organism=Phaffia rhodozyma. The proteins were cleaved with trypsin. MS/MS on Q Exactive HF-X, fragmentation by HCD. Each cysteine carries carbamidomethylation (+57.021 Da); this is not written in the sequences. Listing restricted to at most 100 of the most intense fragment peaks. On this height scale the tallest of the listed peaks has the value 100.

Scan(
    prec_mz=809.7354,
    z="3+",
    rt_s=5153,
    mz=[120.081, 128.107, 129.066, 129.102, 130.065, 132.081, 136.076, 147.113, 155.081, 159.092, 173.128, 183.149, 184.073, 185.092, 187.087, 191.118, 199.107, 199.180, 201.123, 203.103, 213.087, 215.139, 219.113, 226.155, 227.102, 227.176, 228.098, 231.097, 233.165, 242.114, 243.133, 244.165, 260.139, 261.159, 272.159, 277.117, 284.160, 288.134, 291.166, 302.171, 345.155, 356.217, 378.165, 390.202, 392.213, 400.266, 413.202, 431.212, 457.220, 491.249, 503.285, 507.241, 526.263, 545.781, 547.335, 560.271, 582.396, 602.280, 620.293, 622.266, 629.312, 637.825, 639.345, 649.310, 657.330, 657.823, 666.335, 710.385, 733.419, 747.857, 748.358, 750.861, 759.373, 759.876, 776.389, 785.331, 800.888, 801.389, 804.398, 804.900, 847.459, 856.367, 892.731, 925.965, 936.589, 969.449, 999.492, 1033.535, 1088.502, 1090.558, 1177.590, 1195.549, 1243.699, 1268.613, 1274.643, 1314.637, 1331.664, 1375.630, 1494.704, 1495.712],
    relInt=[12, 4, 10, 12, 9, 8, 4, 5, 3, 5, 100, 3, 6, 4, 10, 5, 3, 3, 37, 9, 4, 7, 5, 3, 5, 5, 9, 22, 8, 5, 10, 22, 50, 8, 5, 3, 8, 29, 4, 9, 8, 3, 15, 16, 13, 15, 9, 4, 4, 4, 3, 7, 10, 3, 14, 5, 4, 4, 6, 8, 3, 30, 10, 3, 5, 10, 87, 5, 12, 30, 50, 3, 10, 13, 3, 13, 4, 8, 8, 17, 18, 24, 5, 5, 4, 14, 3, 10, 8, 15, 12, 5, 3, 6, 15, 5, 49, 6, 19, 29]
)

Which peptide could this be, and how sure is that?
SITEFLELPEGK[GG]IAYDDTGSK
Estimated probability: 99%

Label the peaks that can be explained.
- 120.081: imm. F
- 129.102: y1-H2O+
- 136.076: imm. Y
- 147.113: y1+
- 173.128: a2+
- 201.123: b2+
- 284.160: b3-H2O+
- 291.166: y3+
- 302.171: b3+
- 356.217: int. LEL
- 378.165: int. TEF
- 390.202: int. EFL
- 392.213: y4+
- 413.202: b4-H2O+
- 431.212: b4+
- 491.249: int. ITEF
- 503.285: int. FLEL
- 507.241: y5+
- 526.263: int. PEGK[GG]
- 560.271: b5-H2O+
- 622.266: y6+
- 639.345: int. PEGK[GG]I
- 710.385: int. PEGK[GG]IA
- 747.857: y13++
- 748.358: y13++ isotope
- 785.331: y7+
- 804.398: y14++
- 856.367: y8+
- 969.449: y9+
- 1268.613: y11+
- 1494.704: y13+
- 1495.712: y13+ isotope

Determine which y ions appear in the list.
y1, y3, y4, y5, y6, y7, y8, y9, y11, y13 and y14.

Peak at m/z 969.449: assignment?
That peak, m/z 969.449, is y9+: the last 9 residues (IAYDDTGSK), charge 1+.